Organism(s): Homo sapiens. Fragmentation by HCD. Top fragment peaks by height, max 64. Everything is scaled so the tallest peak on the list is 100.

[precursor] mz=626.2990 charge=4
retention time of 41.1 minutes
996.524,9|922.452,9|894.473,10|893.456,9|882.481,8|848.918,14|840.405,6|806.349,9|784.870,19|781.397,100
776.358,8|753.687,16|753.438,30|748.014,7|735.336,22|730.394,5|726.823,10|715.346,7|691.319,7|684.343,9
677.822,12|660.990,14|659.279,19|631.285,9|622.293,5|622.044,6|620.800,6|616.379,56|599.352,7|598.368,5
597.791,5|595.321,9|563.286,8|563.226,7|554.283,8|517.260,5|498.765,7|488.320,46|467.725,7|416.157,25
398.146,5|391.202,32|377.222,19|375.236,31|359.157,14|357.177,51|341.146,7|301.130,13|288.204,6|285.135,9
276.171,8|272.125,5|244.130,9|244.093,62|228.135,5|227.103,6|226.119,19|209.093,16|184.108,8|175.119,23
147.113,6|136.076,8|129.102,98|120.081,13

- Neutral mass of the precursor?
  2501.167 Da, obtained as 4 × (m/z − 1.00728).

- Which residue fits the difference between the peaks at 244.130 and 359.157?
  gap=115.027; residue=aspartate (D); residue mass=115.027

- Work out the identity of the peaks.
  y1	175.12
y2	288.20
y3	375.24
y4	488.32
y5	616.38
y6	753.44
y6^2	377.22
y7	882.48
y8	996.52
y8^2	498.77
y9^2	563.29
y10^2	620.80
y11^2	677.82
y12^2	735.34
y13^2	784.87
y14^2	848.92
y15^2	922.45
y16^3	660.99
y17^3	715.35
y18^3	753.69
b2	244.13
b3	359.16
b5	659.28
b6	806.35
b7^2	467.73
b8^2	517.26
y5-H2O	598.37
y5-NH3	599.35
y9-H2O^2	554.28
y12-NH3^2	726.82
y13-NH3^2	776.36
y14-NH3^2	840.41
b2-H2O	226.12
b2-NH3	227.10
b3-H2O	341.15
a5	631.29
p-NH3^4	622.04
int(EN)	244.09
int(FK)	276.17
int(HF)	285.14
int(YH)	301.13
int(DYH)	416.16
int(DYHF)	563.23
imm F	120.08
imm Y	136.08
p-NH3^4 M+1	622.29

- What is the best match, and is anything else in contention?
  DKDYHFKVDNDENEHQLSLR - almost certain

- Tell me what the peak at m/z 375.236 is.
  m/z 375.236 represents y3, namely the last 3 residues (SLR), charge 1+.

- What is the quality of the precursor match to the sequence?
  Expected m/z 626.2966; deviation +3.9 ppm.

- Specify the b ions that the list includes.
  b2, b3, b5, b6, b7 and b8.